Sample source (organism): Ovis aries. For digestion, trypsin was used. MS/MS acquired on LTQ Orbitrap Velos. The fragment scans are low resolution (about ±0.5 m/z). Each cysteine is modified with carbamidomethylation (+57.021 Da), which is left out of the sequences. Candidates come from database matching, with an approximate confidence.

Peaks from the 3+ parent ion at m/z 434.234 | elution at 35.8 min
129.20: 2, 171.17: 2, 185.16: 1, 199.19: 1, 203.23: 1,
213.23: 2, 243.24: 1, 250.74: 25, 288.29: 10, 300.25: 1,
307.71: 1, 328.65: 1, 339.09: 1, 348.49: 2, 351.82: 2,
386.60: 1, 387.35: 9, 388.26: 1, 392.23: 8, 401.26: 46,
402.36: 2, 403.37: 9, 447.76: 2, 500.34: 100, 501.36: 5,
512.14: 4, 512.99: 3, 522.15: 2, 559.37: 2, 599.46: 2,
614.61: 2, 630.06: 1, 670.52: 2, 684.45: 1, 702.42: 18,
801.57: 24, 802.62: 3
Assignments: y2 = 288.29 | y3 = 403.37 | y5 = 599.46 | b6 = 702.42 | b6^2 = 351.82 | a5 = 559.37 | b4^2 or y4^2 = 250.74 | y7^2 or b7^2 = 401.26 | y4 or b4 = 500.34 | y7 or b7 = 801.57
Suggested sequence: TRLESDVPDLR [secure]
Molecular formula: C54H93N17O20
Calculated monoisotopic mass: 1299.6783 Da
Share of listed intensity explained: 79%
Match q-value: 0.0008
Neutral mass: 1299.680 Da